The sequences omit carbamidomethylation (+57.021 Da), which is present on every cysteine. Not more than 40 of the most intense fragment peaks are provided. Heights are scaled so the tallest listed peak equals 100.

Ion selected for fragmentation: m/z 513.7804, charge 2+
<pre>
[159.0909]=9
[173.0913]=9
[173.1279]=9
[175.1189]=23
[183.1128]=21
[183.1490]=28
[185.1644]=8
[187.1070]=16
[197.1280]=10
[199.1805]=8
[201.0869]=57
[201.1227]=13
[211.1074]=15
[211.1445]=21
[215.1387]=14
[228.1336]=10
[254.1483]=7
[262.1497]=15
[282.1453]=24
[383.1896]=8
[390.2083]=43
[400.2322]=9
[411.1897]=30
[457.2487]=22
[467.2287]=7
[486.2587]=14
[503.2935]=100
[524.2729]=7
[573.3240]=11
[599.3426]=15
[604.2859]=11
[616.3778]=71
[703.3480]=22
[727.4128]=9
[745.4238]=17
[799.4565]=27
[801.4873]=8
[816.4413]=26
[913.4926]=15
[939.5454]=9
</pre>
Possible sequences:
* [Gln->pyro-Glu]-QVAEIIQSR | confident
Mods: cyclisation to pyroglutamate on the N-terminus
Calculated monoisotopic mass: 1025.5506 Da
Intensity explained: 61%
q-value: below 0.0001
Source protein: Cell division protein FtsA (ftsA, O66808)
Protein positions: 293-301
Organism: Aquifex aeolicus
Fragment ions: 173.09 is AE-CO internal, 175.12 is y1, 183.11 is a2, 201.09 is AE internal, 211.11 is b2, 254.15 is a3, 262.15 is y2, 282.15 is b3, 383.19 is a4, 390.21 is y3, 411.19 is b4, 486.26 is y4-NH3, 503.29 is y4, 524.27 is b5, 599.34 is y5-NH3, 616.38 is y5, 727.41 is y6-H2O, 745.42 is y6

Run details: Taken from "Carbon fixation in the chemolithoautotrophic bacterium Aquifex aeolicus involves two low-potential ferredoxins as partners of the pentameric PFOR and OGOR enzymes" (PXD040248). The sample was obtained from Aquifex aeolicus. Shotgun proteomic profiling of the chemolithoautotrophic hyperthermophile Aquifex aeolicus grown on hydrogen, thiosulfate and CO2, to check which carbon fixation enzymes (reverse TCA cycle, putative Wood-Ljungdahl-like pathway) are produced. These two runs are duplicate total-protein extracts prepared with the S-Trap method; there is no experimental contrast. The sample: strain: VF5; material: cells; medium: SME mineral medium with thiosulfate under H2/CO2; time: late exponential phase; extract: total protein extract (5% SDS), S-Trap digestion. The peptides result from digestion with trypsin. Instrument used: Q Exactive. Fragmentation used: HCD.